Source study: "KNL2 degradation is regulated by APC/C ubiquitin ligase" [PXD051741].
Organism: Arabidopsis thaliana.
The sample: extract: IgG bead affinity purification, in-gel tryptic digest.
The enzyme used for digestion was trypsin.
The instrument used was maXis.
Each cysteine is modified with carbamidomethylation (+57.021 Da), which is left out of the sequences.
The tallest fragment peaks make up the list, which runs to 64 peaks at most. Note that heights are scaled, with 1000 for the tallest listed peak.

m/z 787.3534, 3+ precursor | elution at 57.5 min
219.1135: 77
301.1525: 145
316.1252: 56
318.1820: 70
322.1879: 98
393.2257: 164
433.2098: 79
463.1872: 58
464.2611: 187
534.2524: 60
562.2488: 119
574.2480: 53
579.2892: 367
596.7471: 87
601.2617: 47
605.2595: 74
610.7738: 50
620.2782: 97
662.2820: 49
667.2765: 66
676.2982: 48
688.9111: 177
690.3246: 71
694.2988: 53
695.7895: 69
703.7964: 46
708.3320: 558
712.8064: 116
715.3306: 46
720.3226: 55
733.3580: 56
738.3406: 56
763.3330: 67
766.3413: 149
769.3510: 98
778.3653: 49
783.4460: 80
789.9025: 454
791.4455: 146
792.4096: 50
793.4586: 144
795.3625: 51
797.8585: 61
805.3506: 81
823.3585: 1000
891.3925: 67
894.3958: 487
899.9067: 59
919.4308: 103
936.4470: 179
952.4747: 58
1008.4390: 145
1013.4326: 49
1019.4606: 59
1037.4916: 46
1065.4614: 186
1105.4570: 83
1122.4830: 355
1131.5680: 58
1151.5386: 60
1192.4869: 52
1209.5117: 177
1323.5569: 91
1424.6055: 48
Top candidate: FAVDEGFGLTNSGGNADEDAAFR
ID confidence: confident, 99%
Modifications: none; Calculated monoisotopic mass: 2359.0353 Da; Mass error: +1.3 ppm; Share of listed intensity explained: 72%; Bonds covered: 18 of 22
Marked peaks:
219.1135	b(2)
316.1252	internal-NSGG
318.1820	b(3)
322.1879	y(2)
393.2257	y(3)
433.2098	b(4)
464.2611	y(4)
534.2524	a(5)
562.2488	b(5)
579.2892	y(5)
596.7471	y(12)-NH3++
601.2617	b(6)-H2O
605.2595	y(12)++
662.2820	y(13)++
690.3246	y(6)-H2O
703.7964	y(14)-H2O++
708.3320	y(6)
712.8064	y(14)++
766.3413	b(7)
769.3510	y(15)++
795.3625	a(8)
797.8585	y(16)++
805.3506	b(8)-H2O
823.3585	b(8)
891.3925	y(18)-NH3++
894.3958	y(8)
899.9067	y(18)++
936.4470	b(9)
1008.4390	y(9)
1013.4326	y(20)-NH3++
1037.4916	b(10)
1065.4614	y(10)
1105.4570	y(11)-NH3
1122.4830	y(11)
1151.5386	b(11)
1192.4869	y(12)-NH3
1209.5117	y(12)
1323.5569	y(13)
1424.6055	y(14)